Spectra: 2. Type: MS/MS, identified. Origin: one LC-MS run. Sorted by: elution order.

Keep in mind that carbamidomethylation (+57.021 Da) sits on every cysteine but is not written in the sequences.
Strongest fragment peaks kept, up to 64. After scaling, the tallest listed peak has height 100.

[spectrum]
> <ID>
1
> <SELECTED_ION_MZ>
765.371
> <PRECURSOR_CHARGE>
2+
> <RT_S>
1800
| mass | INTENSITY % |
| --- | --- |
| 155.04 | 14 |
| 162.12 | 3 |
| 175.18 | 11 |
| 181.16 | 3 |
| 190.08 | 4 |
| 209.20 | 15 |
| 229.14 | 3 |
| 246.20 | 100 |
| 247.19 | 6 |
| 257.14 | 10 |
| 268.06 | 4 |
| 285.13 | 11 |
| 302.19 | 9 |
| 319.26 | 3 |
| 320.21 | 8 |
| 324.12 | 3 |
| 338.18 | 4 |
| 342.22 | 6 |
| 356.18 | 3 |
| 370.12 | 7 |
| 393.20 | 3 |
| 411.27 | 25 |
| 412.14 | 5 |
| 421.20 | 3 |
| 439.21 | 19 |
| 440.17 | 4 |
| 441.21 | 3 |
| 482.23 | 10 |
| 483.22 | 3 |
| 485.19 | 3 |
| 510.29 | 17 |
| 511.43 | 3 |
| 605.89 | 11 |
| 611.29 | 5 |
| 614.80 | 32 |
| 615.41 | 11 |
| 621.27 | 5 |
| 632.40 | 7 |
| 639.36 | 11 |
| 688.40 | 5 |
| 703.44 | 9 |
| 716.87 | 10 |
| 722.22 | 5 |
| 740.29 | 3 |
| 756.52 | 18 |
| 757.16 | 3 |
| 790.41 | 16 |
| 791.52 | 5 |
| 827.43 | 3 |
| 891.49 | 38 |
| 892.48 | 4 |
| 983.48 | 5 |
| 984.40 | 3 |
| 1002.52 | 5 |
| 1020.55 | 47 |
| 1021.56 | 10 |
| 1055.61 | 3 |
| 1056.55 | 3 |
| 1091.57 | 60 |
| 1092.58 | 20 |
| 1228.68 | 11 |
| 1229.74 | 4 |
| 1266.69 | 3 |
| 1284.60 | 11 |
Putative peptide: PGFHAETSAGTIDAR [0.99]
PTMs: none
Bond coverage: 12 of 14
Precursor neutral mass: 1528.727 Da
Ion assignments: 175.18 y1, 246.20 y2, 632.40 y6, 703.44 y7, 790.41 y8, 891.49 y9, 1020.55 y10, 1091.57 y11, 1228.68 y12, 614.80 y12(2+), 688.40 y13(2+), 716.87 y14(2+), 155.04 b2, 302.19 b3, 439.21 b4, 510.29 b5, 639.36 b6, 740.29 b7, 827.43 b8, 1056.55 b11, 1284.60 b13, 229.14 y2-NH3, 1002.52 y10-H2O, 605.89 y12-H2O(2+), 285.13 b3-NH3, 421.20 b4-H2O, 621.27 b6-H2O, 1266.69 b13-H2O, 411.27 a4, 482.23 a5, 611.29 a6, 756.52 precursor-H2O(2+), 440.17 b4 M+1, 511.43 b5 M+1, 791.52 y8 M+1, 892.48 y9 M+1, 1021.56 y10 M+1, 1092.58 y11 M+1, 1229.74 y12 M+1

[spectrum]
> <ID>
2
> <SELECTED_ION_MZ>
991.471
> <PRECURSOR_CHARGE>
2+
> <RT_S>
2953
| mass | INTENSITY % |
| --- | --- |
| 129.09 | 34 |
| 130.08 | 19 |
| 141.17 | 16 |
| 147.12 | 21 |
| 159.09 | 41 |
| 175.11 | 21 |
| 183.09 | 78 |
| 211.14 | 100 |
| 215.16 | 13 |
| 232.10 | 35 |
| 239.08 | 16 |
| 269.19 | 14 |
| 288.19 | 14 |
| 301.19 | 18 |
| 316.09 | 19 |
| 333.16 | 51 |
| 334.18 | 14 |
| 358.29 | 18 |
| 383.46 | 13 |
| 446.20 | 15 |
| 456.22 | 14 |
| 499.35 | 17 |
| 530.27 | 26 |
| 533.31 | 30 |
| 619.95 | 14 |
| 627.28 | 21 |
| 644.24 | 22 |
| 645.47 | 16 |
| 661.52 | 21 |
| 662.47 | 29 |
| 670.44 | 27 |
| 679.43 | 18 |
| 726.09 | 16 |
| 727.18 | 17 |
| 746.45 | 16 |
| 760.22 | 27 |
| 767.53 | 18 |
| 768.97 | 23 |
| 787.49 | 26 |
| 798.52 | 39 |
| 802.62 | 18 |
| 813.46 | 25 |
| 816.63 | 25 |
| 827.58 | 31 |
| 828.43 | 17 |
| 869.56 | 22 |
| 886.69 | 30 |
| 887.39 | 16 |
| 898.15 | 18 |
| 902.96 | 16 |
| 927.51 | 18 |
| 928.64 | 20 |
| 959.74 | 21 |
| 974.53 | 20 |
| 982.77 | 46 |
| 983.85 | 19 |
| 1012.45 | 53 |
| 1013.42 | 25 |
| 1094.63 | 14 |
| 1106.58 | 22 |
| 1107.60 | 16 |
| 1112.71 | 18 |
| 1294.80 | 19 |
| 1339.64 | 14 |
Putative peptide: PLFGDNGSGMHAHQSLWK [0.99]
PTMs: none
Bond coverage: 10 of 17
Precursor neutral mass: 1980.927 Da
Ion assignments: 147.12 y1, 333.16 y2, 446.20 y3, 533.31 y4, 798.52 y6, 869.56 y7, 886.69 y16(2+), 211.14 b2, 358.29 b3, 530.27 b5, 644.24 b6, 768.97 b15(2+), 129.09 y1-H2O, 627.28 b6-NH3, 183.09 a2, 982.77 precursor-H2O(2+), 159.09 imm(W)

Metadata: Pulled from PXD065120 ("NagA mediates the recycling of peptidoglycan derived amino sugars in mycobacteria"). Origin (species): Mycolicibacterium smegmatis. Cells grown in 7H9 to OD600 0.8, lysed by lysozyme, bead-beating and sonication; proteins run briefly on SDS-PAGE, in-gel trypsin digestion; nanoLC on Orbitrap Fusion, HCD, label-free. Experimental condition: material: whole cells; medium: Middlebrook 7H9; time: mid-exponential phase (OD600 0.8); genotype: wild type. Peptides were produced with trypsin as the protease. The measurements were made on Orbitrap Fusion. Low-resolution MS/MS; allow 0.5 m/z on fragment masses.